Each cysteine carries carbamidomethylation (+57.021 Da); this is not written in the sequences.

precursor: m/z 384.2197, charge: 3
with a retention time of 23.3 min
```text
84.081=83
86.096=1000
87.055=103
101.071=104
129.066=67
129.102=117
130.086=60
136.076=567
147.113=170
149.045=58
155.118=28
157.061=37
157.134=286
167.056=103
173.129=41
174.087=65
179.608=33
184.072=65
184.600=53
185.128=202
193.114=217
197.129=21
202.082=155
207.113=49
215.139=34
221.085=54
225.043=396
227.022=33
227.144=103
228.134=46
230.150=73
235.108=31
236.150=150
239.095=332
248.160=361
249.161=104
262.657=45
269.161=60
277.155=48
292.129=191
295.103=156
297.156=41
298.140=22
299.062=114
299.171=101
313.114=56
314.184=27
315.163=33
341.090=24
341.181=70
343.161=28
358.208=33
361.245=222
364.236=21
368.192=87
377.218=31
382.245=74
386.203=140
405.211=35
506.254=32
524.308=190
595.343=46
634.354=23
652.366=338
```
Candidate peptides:
- ALNSIGAYLTK - 99%
Modified residues: none | Molecular formula: C52H87N13O16 | Precursor error: -1.8 ppm | Explained intensity: 68% | Cleavages seen: 9 of 10 | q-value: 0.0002
Annotation:
```text
84.081=83 (immonium K-NH3)
86.096=1000 (immonium L/I)
87.055=103 (immonium N)
101.071=104 (internal GA-CO)
129.066=67 (internal GA)
129.102=117 (y1-H2O)
130.086=60 (y1-NH3)
136.076=567 (immonium Y)
147.113=170 (y1)
149.045=58 (unknown)
155.118=28 (unknown)
157.061=37 (unknown)
157.134=286 (a2)
167.056=103 (unknown)
173.129=41 (unknown)
174.087=65 (internal NS-CO)
179.608=33 (unknown)
184.072=65 (internal NS-H2O)
184.600=53 (unknown)
185.128=202 (b2)
193.114=217 (unknown)
197.129=21 (internal LT-H2O)
202.082=155 (internal NS)
207.113=49 (internal AY-CO)
215.139=34 (internal LT)
221.085=54 (unknown)
225.043=396 (unknown)
227.022=33 (unknown)
227.144=103 (unknown)
228.134=46 (internal LN)
230.150=73 (y2-H2O)
235.108=31 (internal AY)
236.150=150 (unknown)
239.095=332 (unknown)
248.160=361 (y2)
249.161=104 (internal YL-CO)
262.657=45 (y4++)
269.161=60 (unknown)
277.155=48 (internal YL)
292.129=191 (internal GAY)
295.103=156 (unknown)
297.156=41 (unknown)
298.140=22 (unknown)
299.062=114 (unknown)
299.171=101 (b3)
313.114=56 (unknown)
314.184=27 (unknown)
315.163=33 (unknown)
341.090=24 (unknown)
341.181=70 (unknown)
343.161=28 (unknown)
358.208=33 (a4)
361.245=222 (y3)
364.236=21 (unknown)
368.192=87 (b4-H2O)
377.218=31 (unknown)
382.245=74 (unknown)
386.203=140 (b4)
405.211=35 (internal IGAY)
506.254=32 (unknown)
524.308=190 (y4)
595.343=46 (y5)
634.354=23 (y6-H2O)
652.366=338 (y6)
```

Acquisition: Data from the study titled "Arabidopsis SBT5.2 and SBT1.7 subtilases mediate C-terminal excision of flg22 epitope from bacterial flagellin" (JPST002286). Conditions of this sample: organism: Arabidopsis thaliana; strain: Columbia; material: native 2D gel piece of submerged culture medium; genotype: wild type; medium: B5 liquid medium with 1% sucrose; extract: in-gel Lys-C/trypsin digest. The proteins underwent trypsin digestion. Mass spectrometer Q Exactive, fragmentation HCD.